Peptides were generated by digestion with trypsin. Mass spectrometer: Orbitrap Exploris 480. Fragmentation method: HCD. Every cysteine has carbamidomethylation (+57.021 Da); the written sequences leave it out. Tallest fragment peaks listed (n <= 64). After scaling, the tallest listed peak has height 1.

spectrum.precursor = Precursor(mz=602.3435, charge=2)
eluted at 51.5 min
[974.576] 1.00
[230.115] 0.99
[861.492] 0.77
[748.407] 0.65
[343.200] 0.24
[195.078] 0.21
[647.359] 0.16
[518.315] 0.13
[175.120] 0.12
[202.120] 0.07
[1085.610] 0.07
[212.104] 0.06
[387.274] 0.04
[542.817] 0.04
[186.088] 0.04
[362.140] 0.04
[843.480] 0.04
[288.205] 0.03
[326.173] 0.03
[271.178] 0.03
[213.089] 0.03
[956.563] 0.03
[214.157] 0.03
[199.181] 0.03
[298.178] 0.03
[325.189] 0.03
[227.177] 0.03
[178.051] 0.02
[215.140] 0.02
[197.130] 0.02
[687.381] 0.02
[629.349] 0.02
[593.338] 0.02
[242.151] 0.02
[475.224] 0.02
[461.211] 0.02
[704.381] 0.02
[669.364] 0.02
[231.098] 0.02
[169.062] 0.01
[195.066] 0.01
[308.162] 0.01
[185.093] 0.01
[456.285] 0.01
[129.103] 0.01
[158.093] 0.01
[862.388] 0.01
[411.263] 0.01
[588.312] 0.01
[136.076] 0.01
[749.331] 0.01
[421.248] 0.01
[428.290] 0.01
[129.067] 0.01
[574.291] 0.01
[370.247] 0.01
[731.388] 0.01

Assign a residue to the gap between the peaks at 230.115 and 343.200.
It works out to 113.085, which fits leucine or isoleucine (L/I) (residue mass 113.084).

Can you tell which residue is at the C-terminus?
R = arginine.

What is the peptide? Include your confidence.
TQLLTEMVLR, probability 0.99

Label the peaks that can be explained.
175.120 y1, 288.205 y2, 387.274 y3, 518.315 y4, 647.359 y5, 748.407 y6, 861.492 y7, 974.576 y8, 230.115 b2, 343.200 b3, 456.285 b4, 158.093 y1-NH3, 271.178 y2-NH3, 370.247 y3-NH3, 629.349 y5-H2O, 843.480 y7-H2O, 956.563 y8-H2O, 1085.610 y9-NH3, 542.817 y9-H2O²⁺, 212.104 b2-H2O, 213.089 b2-NH3, 325.189 b3-H2O, 326.173 b3-NH3, 202.120 a2, 428.290 a4, 593.338 precursor-H2O²⁺, 197.130 internal LT-H2O, 199.181 internal LL-CO, 214.157 internal QL-CO, 215.140 internal LT, 227.177 internal LL, 231.098 internal TE, 242.151 internal QL, 362.140 internal TEM, 461.211 internal TEMV, 475.224 internal LTEM

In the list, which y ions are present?
y1, y2, y3, y4, y5, y6, y7 and y8.

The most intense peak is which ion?
The ion observed at m/z 974.576 is y8. It represents the last 8 residues (LLTEMVLR), charge 1+.

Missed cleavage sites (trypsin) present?
No site was missed.